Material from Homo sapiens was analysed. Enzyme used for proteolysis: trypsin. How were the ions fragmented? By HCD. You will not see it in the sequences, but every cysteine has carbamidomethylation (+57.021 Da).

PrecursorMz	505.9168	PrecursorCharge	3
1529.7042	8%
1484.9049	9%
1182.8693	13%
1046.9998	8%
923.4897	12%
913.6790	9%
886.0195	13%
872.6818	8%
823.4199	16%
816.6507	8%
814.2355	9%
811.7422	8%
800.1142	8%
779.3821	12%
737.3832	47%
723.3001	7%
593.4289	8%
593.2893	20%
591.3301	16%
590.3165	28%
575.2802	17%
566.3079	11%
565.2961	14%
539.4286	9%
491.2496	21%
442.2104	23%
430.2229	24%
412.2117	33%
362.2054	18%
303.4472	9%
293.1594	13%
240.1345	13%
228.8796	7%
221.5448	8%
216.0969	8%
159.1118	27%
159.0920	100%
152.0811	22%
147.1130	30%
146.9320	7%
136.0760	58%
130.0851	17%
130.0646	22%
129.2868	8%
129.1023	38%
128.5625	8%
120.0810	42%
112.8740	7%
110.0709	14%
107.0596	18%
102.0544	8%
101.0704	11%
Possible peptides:
- [Acetyl]-HLHYWFVESQK (0.99)
Modified residues: acetylation on the N-terminus; Chemical formula: C73H98N18O18; Calculated mass: 1514.7306 Da; Error: -1.4 ppm; Explained intensity: 61%; Source protein: Lysosomal protective protein (CTSA, P10619); Position in protein: 61-71; Neutral mass: 1514.729 Da; Order not fixed by the main ion series: H1-L2, S9-Q10
Peak labels:
imm. Q	101.07
imm. E	102.05
imm. H	110.07
imm. F	120.08
y1-18	129.10
y1-17	130.09
imm. Y	136.08
y1	147.11
a1	152.08
imm. W	159.09
internal SQ	216.10
b2	293.16
y3	362.21
b3-18	412.21
b3	430.22
y4	491.25
b4-18	575.28
y5	590.32
b4	593.29
y6	737.38